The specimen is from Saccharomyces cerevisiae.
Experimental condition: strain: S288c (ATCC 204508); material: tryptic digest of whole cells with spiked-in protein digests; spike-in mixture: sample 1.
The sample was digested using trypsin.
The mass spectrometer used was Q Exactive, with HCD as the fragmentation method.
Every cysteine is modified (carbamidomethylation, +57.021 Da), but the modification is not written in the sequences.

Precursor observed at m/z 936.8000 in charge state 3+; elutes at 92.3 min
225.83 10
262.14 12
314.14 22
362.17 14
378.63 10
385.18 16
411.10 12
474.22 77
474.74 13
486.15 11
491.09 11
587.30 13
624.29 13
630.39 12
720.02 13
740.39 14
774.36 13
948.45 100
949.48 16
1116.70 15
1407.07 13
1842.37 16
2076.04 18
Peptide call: VTQTNPVPVTYPTDAYIPTYLPDDK (60%) / something unlisted (40%)
Fragment annotation:
mz,ion
262.14,y2
474.22,y4
474.74,y8²⁺
587.30,y5
624.29,b6-NH3
740.39,b7
948.45,y8